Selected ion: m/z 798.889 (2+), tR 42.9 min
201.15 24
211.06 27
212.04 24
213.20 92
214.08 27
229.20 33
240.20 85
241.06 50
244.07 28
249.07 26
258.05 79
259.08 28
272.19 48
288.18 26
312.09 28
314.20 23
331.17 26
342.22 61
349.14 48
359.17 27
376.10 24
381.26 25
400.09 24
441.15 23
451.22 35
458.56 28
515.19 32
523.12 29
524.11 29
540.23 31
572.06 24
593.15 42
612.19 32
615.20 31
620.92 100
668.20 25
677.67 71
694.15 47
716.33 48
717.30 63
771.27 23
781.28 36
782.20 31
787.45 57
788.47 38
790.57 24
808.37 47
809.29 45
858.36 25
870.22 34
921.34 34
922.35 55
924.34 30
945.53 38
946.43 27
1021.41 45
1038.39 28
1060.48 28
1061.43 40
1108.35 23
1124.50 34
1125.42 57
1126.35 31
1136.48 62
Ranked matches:
1. SNM(+15.99)LDVLNQDYIR (0.90)
Matched intensity: 12% | Cleavages seen: 6 of 12 | Taxon: Bacillus subtilis | Observed mass: 1595.763 Da | Stretches of unproven order: S1-M3, L4-V6, Q9-D10, I12-R13
Assignments:
y_2 288.18
b_3-H2O 331.17
b_3 349.14
y_3 451.22
y_5 694.15
b_7-H2O 771.27
y_6 808.37
y_7 921.34

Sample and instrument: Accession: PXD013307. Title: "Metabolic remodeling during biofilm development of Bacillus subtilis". This one is from Bacillus subtilis subsp. subtilis NCIB 3610 = ATCC 6051 = DSM 10. Digestion: trypsin. Fragmentation was carried out by HCD. Fragment masses are of low resolution, good to about 0.5 m/z.